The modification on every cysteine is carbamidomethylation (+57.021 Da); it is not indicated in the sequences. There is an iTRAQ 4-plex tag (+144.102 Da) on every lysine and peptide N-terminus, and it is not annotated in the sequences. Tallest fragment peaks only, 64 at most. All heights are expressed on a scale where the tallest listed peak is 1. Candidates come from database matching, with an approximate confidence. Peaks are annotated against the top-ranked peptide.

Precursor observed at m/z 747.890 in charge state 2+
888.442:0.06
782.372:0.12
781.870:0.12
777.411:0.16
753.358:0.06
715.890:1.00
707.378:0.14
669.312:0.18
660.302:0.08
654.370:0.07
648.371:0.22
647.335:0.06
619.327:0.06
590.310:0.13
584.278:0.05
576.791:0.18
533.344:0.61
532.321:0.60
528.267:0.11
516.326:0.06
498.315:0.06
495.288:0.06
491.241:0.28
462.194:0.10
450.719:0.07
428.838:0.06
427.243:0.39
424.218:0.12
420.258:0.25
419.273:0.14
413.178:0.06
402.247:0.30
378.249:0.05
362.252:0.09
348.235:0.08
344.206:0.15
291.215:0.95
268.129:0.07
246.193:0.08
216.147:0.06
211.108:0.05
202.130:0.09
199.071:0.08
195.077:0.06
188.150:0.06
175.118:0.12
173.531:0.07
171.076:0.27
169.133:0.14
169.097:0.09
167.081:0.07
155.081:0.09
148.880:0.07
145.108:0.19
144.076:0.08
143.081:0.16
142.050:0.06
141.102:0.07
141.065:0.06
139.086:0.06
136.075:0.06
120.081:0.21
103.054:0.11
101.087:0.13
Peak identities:
715.890,precursor-64^2
291.215,y1
533.344,y3
427.243,b3-64
402.247,y2-18
491.241,b3
420.258,y2
648.371,y4
145.108,whole tag
777.411,y5
344.206,b2
590.310,b4
654.370,b5-64
188.150,a1
216.147,b1
888.442,y6-17
Rank 1: AQM(ox)VQEDLEK
Confidence: 99%
Elemental formula: C57[13C]6H107N15[15N]2O22S
Theoretical neutral mass: 1493.7639 Da
Explained intensity: 49%
Backbone bonds with an ion: 9 of 9
Protein: Moesin (MSN, P26038)
Protein positions: 449-458
Taxon: Homo sapiens
Measured neutral mass: 1493.765 Da

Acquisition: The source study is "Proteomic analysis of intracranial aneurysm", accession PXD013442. Organism(s): Homo sapiens. Sample details: material: brain vessel tissue; groups in itraq mix: control and three intracranial aneurysm subgroups (pooled). Peptides were generated by digestion with trypsin. The peptide ions were fragmented by HCD; the mass spectrometer was LTQ Orbitrap.